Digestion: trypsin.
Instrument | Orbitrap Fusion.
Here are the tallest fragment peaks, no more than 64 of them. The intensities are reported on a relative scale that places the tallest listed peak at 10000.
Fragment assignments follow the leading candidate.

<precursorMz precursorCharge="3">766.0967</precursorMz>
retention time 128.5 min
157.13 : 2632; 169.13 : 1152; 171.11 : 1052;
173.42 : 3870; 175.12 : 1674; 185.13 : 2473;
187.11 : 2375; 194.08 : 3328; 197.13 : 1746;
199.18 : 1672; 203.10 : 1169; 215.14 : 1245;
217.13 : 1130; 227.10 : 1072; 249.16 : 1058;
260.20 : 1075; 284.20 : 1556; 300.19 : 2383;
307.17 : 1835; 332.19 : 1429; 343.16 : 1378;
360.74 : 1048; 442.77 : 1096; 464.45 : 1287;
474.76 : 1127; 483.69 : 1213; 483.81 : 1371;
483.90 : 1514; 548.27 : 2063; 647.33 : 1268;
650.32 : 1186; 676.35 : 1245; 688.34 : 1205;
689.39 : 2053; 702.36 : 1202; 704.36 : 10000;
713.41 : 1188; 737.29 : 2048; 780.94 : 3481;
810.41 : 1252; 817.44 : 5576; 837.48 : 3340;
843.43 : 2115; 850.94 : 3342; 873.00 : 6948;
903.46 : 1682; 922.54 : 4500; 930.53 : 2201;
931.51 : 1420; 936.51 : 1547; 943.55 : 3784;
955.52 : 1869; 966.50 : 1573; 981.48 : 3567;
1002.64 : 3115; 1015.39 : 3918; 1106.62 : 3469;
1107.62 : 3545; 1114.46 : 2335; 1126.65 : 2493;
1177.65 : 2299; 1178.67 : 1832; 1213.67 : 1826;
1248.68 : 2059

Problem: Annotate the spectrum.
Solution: 704.36 (y8); 817.44 (y9); 1126.65 (y12); 300.19 (b3); 187.11 (b2); 930.53 (y10); 548.27 (y6); 1213.67 (y13); 284.20 (internal ILG); 332.19 (y4); 647.33 (y7)

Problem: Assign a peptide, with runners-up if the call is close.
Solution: SVLLTAQELQSPVILGVSEGAGK
Estimated confidence: secure, 99%
Runners-up: none in contention